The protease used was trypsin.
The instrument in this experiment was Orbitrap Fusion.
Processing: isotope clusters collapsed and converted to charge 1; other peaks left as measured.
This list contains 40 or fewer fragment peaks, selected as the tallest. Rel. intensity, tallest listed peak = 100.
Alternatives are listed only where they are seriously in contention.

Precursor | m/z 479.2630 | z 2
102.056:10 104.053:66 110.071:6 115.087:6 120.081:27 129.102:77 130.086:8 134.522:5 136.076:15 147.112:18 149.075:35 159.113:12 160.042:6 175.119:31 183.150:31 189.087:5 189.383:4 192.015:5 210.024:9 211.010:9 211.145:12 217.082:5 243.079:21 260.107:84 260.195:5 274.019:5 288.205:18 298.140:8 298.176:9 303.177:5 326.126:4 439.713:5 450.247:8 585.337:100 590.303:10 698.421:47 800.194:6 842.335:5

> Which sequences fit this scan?
MQLPAELR, 0.90

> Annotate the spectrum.
175.119: y1, 288.205: y2, 585.337: y5, 698.421: y6, 260.107: b2, 243.079: b2-NH3, 183.150: internal LP-CO, 211.145: internal LP, 298.140: internal PAE, 102.056: immonium E, 104.053: immonium M

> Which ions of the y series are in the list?
y1, y2, y5 and y6.

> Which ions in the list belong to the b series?
b2.